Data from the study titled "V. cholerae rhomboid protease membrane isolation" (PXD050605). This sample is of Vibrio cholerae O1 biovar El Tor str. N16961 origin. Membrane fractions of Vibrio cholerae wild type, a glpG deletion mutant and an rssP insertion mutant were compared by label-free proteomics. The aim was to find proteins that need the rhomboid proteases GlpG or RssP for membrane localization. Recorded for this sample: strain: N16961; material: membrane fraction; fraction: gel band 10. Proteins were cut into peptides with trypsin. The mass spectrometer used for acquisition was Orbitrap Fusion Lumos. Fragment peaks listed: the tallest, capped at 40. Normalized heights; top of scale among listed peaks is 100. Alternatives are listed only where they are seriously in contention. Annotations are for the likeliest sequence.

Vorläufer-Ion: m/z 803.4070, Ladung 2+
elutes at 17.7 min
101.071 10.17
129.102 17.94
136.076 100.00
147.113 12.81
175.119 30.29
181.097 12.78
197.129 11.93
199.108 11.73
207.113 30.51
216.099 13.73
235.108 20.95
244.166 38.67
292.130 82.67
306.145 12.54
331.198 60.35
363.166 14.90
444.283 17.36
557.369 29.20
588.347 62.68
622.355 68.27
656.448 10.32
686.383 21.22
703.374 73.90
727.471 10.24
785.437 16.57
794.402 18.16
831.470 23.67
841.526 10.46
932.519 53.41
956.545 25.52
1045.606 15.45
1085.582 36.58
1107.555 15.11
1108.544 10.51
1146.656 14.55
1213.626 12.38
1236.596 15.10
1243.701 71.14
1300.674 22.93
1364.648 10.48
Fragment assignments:
mz,ion
147.113,y1
244.166,y2
331.198,y3
444.283,y4
557.369,y5
727.471,y7
956.545,y9
1085.582,y10
1300.674,y12
306.145,b3
129.102,y1-H2O
794.402,parent-H2O 2+
101.071,Imm-Q
136.076,Imm-Y
Proposed sequence: AAYSQEDNAVIISPK [99%]
Formula: C70H112N18O25
Calculated monoisotopic mass: 1604.8046 Da
Error: -3.2 ppm
Matched intensity: 36%
Backbone bonds with an ion: 9 of 14
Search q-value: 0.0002
Species: Vibrio cholerae
Precursor neutral mass: 1604.799 Da